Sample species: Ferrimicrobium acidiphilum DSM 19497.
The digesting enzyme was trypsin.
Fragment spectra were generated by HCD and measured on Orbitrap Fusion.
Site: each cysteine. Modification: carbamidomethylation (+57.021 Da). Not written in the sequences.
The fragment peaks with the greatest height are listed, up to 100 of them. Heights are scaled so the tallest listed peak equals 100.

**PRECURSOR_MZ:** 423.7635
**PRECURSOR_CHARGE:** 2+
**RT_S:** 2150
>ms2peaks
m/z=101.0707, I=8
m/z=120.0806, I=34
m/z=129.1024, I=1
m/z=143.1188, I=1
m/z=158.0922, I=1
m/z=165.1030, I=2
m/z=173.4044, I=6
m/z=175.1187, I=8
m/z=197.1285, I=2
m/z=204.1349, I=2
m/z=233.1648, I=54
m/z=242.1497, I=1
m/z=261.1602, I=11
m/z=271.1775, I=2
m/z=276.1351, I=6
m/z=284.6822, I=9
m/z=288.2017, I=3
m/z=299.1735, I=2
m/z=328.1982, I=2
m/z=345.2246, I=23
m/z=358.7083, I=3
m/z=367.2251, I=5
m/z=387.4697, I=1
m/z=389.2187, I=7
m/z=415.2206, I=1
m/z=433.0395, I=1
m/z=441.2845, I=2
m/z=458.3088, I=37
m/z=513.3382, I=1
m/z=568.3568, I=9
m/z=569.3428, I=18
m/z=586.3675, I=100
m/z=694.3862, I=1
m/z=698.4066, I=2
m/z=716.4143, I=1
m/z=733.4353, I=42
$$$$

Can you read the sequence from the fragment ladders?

With m/z 423.7635 and charge 2+, the precursor has a neutral mass of 845.512 Da.

Starting from water plus a proton (19.018), the y series reads from the C-terminus:
y1 175.1187: +156.1009 = R
y2 288.2017: +113.0830 = L/I
y3 345.2246: +57.0229 = G
y4 458.3088: +113.0842 = L/I
y5 586.3675: +128.0587 = Q
y6 733.4353: +147.0678 = F
Mass difference, last y ion to MH+: 113.08 = L/I

b series read N-terminus first; origin at a proton (1.007):
b2 261.1602: +260.1529 = a gap that may be F + L/I (this step gives no order)
b3 389.2187: +128.0585 = Q

The matched peptide reads LFQLGIR and has a calculated mass of 845.512 Da. These steps cannot tell L from I.

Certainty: confident
Fragment assignments: {"175.1187": "y1", "288.2017": "y2", "345.2246": "y3", "458.3088": "y4", "586.3675": "y5", "733.4353": "y6", "367.2251": "y6++", "261.1602": "b2", "389.2187": "b3", "158.0922": "y1-NH3", "271.1775": "y2-NH3", "328.1982": "y3-NH3", "441.2845": "y4-NH3", "569.3428": "y5-NH3", "716.4143": "y6-NH3", "358.7083": "y6-NH3++", "233.1648": "a2", "242.1497": "internal QL", "276.1351": "internal FQ", "299.1735": "internal QLG", "101.0707": "immonium Q", "120.0806": "immonium F"}